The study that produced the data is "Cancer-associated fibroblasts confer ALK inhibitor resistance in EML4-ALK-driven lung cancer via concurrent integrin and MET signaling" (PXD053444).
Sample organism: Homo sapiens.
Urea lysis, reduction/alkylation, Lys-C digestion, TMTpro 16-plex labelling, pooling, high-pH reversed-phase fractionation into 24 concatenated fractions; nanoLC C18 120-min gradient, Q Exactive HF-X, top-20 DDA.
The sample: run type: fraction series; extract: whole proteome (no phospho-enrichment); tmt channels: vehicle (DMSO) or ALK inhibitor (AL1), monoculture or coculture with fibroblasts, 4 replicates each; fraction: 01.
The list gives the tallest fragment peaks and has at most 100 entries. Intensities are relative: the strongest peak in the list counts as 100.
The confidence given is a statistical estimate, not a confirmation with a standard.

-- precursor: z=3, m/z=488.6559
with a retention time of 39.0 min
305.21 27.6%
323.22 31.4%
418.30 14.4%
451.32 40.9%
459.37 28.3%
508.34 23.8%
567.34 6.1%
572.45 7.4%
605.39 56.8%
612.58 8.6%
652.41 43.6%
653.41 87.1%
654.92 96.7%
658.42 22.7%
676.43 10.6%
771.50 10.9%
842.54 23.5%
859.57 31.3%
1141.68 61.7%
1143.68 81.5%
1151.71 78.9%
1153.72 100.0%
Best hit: [+304.2071]-IRTIAPGK[+304.2071] (prob. 0.99)
Modifications: a TMTpro tag on the N-terminus and a TMTpro tag on K8
Chemical formula: C54[13C]14H120N14[15N]4O16
Calculated mass: 1462.9481 Da
Mass error: -1.5 ppm
Matched intensity: 29%
Cleavages seen: 5 of 7
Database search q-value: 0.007
From protein: Serine/threonine-protein kinase Nek9 (NEK9, Q8TD19)
Protein's organism: Homo sapiens
Residues whose order the peaks leave open: R2-I4
Fragment assignments: 305.21 = tag ion; 418.30 = b(1); 451.32 = y(1); 508.34 = y(2); 605.39 = y(3); 658.42 = b(3)-NH3; 676.43 = y(4); 771.50 = b(4)-NH3; 842.54 = b(5)-NH3; 859.57 = b(5)